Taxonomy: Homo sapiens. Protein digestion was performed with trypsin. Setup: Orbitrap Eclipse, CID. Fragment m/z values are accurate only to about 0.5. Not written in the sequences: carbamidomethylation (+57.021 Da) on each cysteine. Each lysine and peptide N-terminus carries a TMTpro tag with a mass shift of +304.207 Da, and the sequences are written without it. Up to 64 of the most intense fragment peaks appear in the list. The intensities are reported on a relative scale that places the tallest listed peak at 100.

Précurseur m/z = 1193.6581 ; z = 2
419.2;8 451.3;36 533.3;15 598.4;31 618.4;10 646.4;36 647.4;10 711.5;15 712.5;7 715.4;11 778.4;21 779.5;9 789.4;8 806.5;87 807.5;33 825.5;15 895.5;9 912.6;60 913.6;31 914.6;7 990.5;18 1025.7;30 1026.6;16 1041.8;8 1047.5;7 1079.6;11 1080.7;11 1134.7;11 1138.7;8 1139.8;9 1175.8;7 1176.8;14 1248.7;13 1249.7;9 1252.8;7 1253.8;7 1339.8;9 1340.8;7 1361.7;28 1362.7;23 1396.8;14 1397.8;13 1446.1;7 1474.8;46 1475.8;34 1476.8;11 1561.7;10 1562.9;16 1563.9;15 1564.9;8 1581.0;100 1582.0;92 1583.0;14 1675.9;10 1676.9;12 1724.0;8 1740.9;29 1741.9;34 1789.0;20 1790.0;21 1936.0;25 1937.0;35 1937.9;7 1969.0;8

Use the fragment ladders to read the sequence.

The 2+ precursor at m/z 1193.6581 corresponds to a neutral mass of 2385.302 Da.

y-ion ladder, read starting at the C-terminus, from H2O plus a proton (19.018):
y1 451.3: +432.3 = K(+304.21)
y2 598.4: +147.1 = F
y3 711.5: +113.1 = L/I
y4 825.5: +114.0 = N
y5 912.6: +87.1 = S
y6 1025.7: +113.1 = L/I
y7 1138.7: +113.0 = L/I
y8 1252.8: +114.1 = N
y9 1339.8: +87.0 = S
y10 1396.8: +57.0 = G
y12 1581.0: +184.2 = a gap, perhaps A + L/I, or P + S
y13 1740.9: +159.9 = C(+57.02)
Final y -> MH+: 645.4 = a gap, left open

b-ion series, N-terminus onward, starting at 1.007 (a proton):
b1 419.2: +418.2 = N with the terminal +304.21
b2 533.3: +114.1 = N
b3 646.4: +113.1 = L/I
b4 806.5: +160.1 = C(+57.02)
b6 990.5: +184.0 = a gap, perhaps A + L/I, or P + S
b7 1047.5: +57.0 = G
b8 1134.7: +87.2 = S
b9 1248.7: +114.0 = N
b10 1361.7: +113.0 = L/I
b11 1474.8: +113.1 = L/I
b12 1561.7: +86.9 = S
b13 1675.9: +114.2 = N
b14 1789.0: +113.1 = L/I
b15 1936.0: +147.0 = F
From the last b ion up to MH+ less water: 432.3 = K(+304.21)

From these steps alone: NNLC(184.0 Da)GSNLLSNLFK. L stands for leucine or isoleucine, which have the same mass.

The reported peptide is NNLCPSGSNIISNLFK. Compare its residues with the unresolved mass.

PS accounts for the 184.0 gap (calc. 184.085).
Peptide mass: 2385.297 Da (calculated).

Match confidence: 99%
Fragment ions: 1581.0 y12, 1582.0 y12 isotope, 806.5 b4, 912.6 y5, 1474.8 b11, 646.4 b3, 451.3 y1, 1937.0 b15 isotope, 1475.8 b11 isotope, 1741.9 y13 isotope, 807.5 b4 isotope, 913.6 y5 isotope, 598.4 y2, 1025.7 y6, 1740.9 y13, 1361.7 b10, 1936.0 b15, 1362.7 b10 isotope, 1790.0 b14 isotope, 778.4 a4, 1789.0 b14, 990.5 b6, 1562.9 y12-18, 1026.6 y6 isotope, 825.5 y4, 533.3 b2, 711.5 y3, 1396.8 y10, 1248.7 b9, 1397.8 y10 isotope, 1676.9 b13 isotope, 1134.7 b8, 647.4 b3 isotope, 1561.7 b12, 618.4 a3, 1675.9 b13, 895.5 y5-17, 1249.7 b9 isotope, 1339.8 y9, 419.2 b1, 1138.7 y7, 789.4 b4-17, 1724.0 y13-17, 712.5 y3 isotope, 1047.5 b7, 1252.8 y8, 1253.8 y8 isotope, 1340.8 y9 isotope